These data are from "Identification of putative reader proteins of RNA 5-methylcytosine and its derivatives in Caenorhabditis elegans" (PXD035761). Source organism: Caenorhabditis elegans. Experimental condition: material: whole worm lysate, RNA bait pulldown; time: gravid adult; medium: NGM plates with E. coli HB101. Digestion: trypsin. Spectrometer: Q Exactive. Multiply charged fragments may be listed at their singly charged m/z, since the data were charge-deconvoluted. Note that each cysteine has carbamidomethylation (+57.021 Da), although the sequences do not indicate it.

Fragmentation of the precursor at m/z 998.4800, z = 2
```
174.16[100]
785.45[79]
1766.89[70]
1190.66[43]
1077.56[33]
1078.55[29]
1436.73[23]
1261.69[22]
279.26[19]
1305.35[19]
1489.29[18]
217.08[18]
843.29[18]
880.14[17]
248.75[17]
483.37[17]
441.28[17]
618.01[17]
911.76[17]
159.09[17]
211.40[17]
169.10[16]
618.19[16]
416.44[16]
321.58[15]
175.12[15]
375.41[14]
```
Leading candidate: SEADASSSAIEYPAIDTIR
Confidence: 0.90
Competing matches: -
Formula: C84H134N22O34
Mass error: +1.1 ppm
Explained intensity: 29%
Cleavages seen: 6 of 18
Protein match: Kinesin like protein-15 (klp-15, Q9NL41)
Observed mass: 1994.945 Da
Order taken from the database: S1-E2, A3-S8, E11-Y12, P13-I18
Marked peaks: y1 175.12 | y7 785.45 | y9 1077.56 | y10 1190.66 | y11 1261.69 | b2 217.08